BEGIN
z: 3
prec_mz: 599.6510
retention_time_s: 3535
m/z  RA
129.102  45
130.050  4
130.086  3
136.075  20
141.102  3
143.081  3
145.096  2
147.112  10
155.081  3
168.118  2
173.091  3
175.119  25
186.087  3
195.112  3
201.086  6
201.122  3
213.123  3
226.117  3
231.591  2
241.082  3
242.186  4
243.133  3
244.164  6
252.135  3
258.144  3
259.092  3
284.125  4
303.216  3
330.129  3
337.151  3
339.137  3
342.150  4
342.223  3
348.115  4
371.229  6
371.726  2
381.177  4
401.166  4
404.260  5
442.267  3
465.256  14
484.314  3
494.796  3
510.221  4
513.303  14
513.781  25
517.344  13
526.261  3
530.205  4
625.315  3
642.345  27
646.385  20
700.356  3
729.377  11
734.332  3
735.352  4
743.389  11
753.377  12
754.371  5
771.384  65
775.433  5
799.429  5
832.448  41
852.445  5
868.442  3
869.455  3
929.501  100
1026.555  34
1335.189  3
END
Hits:
* KLEAAEEPPGEELTKR - 99%
From protein: Cryptochrome-2 (Cry2, Q9R194)
Position in protein: 561-576
Species: Mus musculus
Peaks accounted for: y8 at 929.501 | b7 at 771.384 | y7 at 832.448 | y9 at 1026.555 | b6 at 642.345 | y9²⁺ at 513.781 | y1 at 175.119 | y5 at 646.385 | y8²⁺ at 465.256 | b5 at 513.303 | y4 at 517.344 | b7-H2O at 753.377 | a7 at 743.389 | internal-EA at 201.086 | b3 at 371.229 | y3 at 404.260 | y6 at 775.433 | b7-NH3 at 754.371 | internal-EAAE at 401.166 | b2 at 242.186 | internal-PPGEE at 510.221 | internal-PGE at 284.125 | internal-EPPG at 381.177 | internal-PG at 155.081 | internal-AA at 143.081 | internal-LE at 243.133 | y2 at 303.216 | b4-NH3²⁺ at 213.123 | b8 at 868.442 | internal-AEE at 330.129 | b4 at 442.267 | internal-EE at 259.092 | internal-PP at 195.112 | b6-NH3 at 625.315 | internal-EE-H2O at 241.082 | internal-PPG at 252.135 | internal-EA-CO at 173.091

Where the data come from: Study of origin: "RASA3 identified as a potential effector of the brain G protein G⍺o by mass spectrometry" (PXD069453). Species: Mus musculus. The study asks whether activated Gαo directly binds effector proteins in the brain. Gαo complexes were immunopurified from mouse brain lysates pretreated with GDP or GTPγS, with control IgG immunoprecipitations as negative controls, in triplicate, and analysed by LC-MS/MS to find proteins enriched with active Gαo. Sample conditions: material: whole brain lysate immunoprecipitate; treatment: control IgG IP; extract: gel plug in-gel tryptic digest. Protease: trypsin. How were the spectra acquired? On Q Exactive Plus, using HCD.